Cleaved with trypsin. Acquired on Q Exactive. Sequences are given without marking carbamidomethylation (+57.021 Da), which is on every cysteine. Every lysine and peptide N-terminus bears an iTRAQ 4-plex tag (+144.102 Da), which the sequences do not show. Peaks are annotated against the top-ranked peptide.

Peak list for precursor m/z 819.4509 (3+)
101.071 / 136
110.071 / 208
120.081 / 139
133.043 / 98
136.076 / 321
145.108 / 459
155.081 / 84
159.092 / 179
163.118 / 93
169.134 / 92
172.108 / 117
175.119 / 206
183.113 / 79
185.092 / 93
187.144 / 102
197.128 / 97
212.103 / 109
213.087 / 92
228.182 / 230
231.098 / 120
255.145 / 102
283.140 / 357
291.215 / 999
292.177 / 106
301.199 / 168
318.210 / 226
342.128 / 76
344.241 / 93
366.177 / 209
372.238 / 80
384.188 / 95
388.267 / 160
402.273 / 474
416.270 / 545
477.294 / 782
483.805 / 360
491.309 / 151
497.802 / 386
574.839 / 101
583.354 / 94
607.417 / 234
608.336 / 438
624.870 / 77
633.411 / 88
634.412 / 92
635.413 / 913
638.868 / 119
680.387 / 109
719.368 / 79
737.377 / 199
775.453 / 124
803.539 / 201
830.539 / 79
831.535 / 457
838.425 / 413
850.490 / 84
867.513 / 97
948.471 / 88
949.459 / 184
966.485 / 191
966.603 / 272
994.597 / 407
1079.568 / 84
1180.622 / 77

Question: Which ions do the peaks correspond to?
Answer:
291.215 y1 +K
477.294 y2 +W
608.336 y3 +M
737.377 y4 +E
838.425 y5 +T
966.485 y6 +Q
1079.568 y7 +L
1180.622 y8 +T
292.177 b1 +F
635.413 b3 +AK
318.210 b3(2+)
831.535 b5 +PV
416.270 b5(2+)
994.597 b6 +Y
497.802 b6(2+)
574.839 b8(2+) +PG
638.868 b9(2+) +Q
719.368 y4-H2O
948.471 y6-H2O
949.459 y6-NH3
680.387 b10-H2O(2+)
607.417 a3
803.539 a5
966.603 a6
155.081 internal-PG
169.134 internal-PV-CO
197.128 internal-PV
213.087 internal-TE-H2O
231.098 internal-TE
283.140 internal-PGQ
344.241 internal-AK
384.188 internal-PGQT
101.071 imm. Q
120.081 imm. F
136.076 imm. Y
159.092 imm. W
145.108 tag ion

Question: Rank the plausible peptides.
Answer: {"FAKPVYPGQTLQTEMWK": "99%"}

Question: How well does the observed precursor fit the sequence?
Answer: The error is +0.4 ppm, given a calculated m/z of 819.4506.

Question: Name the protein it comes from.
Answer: Peroxisomal multifunctional enzyme type 2 (Hsd17b4, P51660), residues 562 to 578.